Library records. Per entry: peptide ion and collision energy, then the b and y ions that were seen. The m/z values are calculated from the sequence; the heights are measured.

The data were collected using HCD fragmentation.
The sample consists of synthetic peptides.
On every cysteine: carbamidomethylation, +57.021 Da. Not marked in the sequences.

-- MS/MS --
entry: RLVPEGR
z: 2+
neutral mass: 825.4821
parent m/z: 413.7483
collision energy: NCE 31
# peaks
175.119   330 y1+
229.622   20 y4++
232.140   999 y2+
233.660   20 b4++
270.192   50 b2+
369.261   330 b3+
458.236   330 y4+
466.314   20 b4+
557.304   230 y5+
595.356   599 b5+
652.378   150 b6+
670.388   400 y6+

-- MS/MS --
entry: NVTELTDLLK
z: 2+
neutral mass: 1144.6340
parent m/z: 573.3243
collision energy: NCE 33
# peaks
147.113   160 y1+
214.119   250 b2+
260.197   130 y2+
315.166   180 b3+
373.281   120 y3+
488.308   100 y4+
589.356   240 y5+
702.440   360 y6+
831.482   420 y7+
932.530   999 y8+
1031.598   20 y9+

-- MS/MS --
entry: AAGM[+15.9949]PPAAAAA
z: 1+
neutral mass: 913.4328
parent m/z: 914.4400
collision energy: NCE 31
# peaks
200.103   40 b3+
347.138   80 b4+
444.191   50 b5+
471.256   40 y6+
541.244   30 b6+
568.309   999 y7+
612.281   90 b7+
683.318   140 b8+
754.355   70 b9+
825.392   30 b10+